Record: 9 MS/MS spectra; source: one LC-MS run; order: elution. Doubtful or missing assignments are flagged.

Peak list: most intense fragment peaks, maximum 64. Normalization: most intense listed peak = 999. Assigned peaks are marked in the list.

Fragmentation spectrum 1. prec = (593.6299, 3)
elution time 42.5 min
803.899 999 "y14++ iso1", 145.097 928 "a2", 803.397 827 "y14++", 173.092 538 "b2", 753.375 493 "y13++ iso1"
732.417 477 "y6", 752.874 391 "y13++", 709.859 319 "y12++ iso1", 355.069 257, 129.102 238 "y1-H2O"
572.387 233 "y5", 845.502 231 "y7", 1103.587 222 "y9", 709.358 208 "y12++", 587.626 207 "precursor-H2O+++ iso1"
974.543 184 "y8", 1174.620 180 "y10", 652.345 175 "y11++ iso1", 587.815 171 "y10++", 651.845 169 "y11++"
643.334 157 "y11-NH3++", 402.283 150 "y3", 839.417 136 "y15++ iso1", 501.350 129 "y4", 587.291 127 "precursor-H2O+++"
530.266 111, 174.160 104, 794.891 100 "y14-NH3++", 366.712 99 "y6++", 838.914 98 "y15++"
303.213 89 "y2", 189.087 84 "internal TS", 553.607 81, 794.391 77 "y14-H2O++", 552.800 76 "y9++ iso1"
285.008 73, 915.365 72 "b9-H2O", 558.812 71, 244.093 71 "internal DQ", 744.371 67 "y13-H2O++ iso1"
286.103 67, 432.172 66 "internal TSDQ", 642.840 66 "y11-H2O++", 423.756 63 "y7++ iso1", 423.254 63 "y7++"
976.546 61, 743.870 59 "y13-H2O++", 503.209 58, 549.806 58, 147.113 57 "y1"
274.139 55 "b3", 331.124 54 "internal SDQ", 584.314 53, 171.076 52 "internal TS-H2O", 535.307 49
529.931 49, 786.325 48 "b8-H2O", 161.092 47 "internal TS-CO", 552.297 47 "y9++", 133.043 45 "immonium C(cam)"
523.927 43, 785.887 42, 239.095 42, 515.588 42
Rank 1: TATSDQAEEIC[+57.0215]AVVRK via the M+1 peak [0.99]
Explained intensity: 88%; Neutral mass: 1777.868 Da (M+1 peak)

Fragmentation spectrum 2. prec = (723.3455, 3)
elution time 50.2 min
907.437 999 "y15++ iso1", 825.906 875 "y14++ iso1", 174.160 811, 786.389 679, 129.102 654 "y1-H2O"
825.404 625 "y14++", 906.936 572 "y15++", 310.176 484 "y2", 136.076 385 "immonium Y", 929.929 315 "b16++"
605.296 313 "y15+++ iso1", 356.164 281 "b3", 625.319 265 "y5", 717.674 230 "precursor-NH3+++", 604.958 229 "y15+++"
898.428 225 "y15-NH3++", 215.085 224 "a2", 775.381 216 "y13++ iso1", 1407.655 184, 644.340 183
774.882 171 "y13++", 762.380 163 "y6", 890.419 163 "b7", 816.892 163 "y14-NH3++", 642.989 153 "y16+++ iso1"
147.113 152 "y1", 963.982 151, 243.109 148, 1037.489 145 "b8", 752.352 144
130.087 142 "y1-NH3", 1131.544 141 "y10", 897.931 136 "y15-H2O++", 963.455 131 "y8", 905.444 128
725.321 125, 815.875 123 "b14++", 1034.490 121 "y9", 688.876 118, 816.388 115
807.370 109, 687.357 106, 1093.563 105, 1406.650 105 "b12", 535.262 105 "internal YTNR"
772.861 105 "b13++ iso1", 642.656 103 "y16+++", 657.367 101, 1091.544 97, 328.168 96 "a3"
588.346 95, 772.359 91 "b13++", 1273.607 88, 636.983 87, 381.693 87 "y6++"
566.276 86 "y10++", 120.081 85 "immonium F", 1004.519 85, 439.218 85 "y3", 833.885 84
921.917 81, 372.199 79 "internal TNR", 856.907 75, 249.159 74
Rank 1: C[+39.9949]VIYTNRFPASNHSVEYK [0.70]
Neutral mass: 2167.015 Da

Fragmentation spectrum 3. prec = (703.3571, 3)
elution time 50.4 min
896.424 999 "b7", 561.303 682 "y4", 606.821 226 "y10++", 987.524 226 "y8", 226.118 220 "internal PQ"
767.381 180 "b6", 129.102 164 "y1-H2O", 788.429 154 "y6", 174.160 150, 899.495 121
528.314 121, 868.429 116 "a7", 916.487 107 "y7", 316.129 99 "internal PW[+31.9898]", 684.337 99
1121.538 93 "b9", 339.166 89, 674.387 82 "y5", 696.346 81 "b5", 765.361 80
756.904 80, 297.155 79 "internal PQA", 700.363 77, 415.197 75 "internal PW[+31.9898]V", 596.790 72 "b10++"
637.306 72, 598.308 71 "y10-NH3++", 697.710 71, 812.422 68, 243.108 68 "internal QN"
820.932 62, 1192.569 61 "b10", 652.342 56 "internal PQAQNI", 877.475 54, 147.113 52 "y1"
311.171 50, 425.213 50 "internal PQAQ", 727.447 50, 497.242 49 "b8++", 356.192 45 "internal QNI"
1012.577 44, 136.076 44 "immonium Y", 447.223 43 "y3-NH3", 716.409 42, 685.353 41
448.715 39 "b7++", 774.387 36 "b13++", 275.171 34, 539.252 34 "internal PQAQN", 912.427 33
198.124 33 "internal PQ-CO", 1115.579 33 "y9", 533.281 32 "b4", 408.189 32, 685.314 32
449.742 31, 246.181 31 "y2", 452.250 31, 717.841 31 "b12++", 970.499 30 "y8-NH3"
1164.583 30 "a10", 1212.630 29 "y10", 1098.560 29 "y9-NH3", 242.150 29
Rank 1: NYRVYAEPQAQNIPW[+31.9898]VK [0.90]
Error: +0.4 ppm; Explained intensity: 74%; Neutral mass: 2107.049 Da

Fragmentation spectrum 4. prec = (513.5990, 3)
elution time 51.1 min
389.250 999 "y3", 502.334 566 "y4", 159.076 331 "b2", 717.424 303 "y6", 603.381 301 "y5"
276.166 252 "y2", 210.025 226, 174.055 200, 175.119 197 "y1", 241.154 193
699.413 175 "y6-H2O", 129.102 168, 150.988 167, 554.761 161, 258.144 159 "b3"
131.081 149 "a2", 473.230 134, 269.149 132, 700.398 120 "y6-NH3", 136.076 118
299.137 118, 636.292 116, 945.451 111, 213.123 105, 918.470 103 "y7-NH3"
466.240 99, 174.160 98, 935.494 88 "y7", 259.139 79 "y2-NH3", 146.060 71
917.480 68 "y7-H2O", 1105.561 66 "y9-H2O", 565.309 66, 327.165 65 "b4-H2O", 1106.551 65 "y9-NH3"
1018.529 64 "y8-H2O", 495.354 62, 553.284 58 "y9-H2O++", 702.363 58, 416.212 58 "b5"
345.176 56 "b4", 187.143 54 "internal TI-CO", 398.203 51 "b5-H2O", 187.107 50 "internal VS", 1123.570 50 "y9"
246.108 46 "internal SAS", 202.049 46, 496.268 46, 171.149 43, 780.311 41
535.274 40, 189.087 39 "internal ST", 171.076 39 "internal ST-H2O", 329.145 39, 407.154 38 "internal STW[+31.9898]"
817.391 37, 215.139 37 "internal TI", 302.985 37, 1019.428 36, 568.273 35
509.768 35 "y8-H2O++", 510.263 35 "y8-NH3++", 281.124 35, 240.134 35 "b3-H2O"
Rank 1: TGVSASTW[+31.9898]NTIITR [0.90]
Error: +1.0 ppm; Explained intensity: 63%; Neutral mass: 1537.775 Da

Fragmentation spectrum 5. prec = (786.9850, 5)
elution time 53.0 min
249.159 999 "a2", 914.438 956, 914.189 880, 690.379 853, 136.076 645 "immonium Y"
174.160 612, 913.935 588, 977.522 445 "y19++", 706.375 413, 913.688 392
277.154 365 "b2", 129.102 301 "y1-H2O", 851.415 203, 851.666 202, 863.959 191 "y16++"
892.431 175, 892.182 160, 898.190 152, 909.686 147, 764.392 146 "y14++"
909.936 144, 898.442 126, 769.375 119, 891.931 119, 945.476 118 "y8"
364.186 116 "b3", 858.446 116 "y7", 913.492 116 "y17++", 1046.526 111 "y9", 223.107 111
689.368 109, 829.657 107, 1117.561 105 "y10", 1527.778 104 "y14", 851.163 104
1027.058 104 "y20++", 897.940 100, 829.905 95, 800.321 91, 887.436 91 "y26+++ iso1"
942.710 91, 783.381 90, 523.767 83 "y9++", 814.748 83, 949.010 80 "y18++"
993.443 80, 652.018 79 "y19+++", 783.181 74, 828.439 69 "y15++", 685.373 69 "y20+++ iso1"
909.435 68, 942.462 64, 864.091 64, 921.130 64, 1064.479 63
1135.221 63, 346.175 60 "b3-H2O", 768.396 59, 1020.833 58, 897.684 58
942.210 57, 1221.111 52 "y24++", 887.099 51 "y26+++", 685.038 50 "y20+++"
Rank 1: YLSYSGAQHYVAM[+15.9949]SGDEVGAVAKPDVVATSGSYRFTK via the M+3 peak [0.90]
Explained intensity: 37%; Neutral mass: 3929.889 Da (M+3 peak)

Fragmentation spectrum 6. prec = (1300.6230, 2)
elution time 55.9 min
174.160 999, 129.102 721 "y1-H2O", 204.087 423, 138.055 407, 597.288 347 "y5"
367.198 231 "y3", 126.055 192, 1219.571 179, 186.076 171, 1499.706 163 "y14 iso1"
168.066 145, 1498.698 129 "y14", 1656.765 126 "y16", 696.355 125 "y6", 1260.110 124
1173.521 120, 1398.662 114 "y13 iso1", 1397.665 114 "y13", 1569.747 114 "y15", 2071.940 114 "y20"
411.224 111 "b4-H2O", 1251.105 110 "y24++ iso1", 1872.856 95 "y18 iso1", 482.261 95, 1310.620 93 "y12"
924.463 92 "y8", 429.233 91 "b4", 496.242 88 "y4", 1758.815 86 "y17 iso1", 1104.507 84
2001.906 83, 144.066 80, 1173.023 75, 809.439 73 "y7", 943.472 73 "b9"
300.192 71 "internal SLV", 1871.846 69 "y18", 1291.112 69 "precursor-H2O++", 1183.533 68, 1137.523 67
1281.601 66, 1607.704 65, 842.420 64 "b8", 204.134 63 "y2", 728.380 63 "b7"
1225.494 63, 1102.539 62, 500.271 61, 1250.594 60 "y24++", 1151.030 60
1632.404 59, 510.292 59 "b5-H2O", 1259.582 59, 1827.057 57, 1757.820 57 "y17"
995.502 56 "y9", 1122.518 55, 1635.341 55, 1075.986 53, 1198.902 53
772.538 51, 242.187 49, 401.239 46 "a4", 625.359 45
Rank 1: VESLVAENTSATSNSNADLVTEYGK via the M+1 peak [0.99]
Explained intensity: 48%; Neutral mass: 2599.231 Da (M+1 peak)

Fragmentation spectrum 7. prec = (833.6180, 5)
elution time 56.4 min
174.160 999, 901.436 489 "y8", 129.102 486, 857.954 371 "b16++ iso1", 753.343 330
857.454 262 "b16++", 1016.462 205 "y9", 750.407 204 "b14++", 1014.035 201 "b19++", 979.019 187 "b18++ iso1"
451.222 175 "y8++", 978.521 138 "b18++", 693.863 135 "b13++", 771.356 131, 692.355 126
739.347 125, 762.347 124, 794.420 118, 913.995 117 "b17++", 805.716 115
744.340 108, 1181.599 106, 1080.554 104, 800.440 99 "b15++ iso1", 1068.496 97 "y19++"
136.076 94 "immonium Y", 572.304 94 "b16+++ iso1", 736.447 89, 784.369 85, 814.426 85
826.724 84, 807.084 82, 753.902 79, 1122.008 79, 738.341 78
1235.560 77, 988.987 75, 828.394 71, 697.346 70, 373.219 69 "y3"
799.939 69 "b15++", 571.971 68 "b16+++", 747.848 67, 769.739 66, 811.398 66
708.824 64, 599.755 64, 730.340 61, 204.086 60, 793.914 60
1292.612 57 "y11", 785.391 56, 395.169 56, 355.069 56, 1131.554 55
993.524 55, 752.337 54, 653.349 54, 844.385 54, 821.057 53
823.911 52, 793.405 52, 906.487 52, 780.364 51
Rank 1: KHQKPTNVNPQGGIVDIEAPIDASNVM[+15.9949]YLDPSTNEPTR via the M+2 peak [0.90]
Explained intensity: 38%; Neutral mass: 4163.054 Da (M+2 peak)

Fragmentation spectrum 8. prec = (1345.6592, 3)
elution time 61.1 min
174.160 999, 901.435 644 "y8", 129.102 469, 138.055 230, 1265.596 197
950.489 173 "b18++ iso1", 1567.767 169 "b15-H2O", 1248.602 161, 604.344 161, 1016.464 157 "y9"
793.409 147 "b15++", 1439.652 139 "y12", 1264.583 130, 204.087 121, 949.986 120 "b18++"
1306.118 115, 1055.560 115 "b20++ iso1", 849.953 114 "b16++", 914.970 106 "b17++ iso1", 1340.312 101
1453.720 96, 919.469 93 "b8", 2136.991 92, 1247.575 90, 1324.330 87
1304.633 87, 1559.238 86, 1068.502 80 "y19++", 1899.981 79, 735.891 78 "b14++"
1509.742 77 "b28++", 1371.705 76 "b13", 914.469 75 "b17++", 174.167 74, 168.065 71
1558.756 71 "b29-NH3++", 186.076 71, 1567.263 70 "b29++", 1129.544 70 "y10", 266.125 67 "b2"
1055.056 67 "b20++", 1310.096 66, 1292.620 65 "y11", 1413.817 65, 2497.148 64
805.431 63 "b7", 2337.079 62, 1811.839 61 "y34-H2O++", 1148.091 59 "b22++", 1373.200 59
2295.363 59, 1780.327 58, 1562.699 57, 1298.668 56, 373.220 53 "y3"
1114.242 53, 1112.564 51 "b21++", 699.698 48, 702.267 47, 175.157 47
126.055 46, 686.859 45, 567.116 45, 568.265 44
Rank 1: HQKPTNVNPQGGIVDIEAPIDASNVM[+15.9949]YLDPSTNEPTR via the M+1 peak [0.98]
Explained intensity: 41%; Neutral mass: 4033.956 Da (M+1 peak)

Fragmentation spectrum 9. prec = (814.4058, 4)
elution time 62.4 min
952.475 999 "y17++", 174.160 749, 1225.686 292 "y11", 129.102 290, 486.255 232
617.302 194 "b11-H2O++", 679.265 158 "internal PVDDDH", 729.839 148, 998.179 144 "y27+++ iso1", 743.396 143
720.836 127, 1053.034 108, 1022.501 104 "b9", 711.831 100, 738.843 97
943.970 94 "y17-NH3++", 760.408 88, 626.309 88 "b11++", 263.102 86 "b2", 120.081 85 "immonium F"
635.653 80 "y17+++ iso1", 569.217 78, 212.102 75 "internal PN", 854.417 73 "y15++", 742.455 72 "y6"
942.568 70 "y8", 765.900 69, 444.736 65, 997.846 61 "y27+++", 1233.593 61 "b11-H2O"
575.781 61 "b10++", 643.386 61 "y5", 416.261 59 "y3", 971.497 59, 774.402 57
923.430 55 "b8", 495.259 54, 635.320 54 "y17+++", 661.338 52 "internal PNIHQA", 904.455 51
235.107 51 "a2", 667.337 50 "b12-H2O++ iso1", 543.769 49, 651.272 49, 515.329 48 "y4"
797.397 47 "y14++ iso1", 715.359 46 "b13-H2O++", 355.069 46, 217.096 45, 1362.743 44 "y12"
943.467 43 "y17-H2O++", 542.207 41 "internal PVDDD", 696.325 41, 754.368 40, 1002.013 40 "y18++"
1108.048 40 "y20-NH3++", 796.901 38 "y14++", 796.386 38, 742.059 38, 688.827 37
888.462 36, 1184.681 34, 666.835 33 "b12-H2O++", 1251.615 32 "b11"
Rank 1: FDPNIHQAVQTVPVDDDHPADTVVQVLQR via the M+1 peak [0.90]
Explained intensity: 55%; Neutral mass: 3253.594 Da (M+1 peak)

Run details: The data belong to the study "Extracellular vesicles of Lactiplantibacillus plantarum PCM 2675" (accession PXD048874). Experimental condition: organism: Lactiplantibacillus plantarum; strain: PCM 2675; material: extracellular vesicles; medium: MRS agar. Proteolysis: trypsin. Data were collected on Q Exactive HF.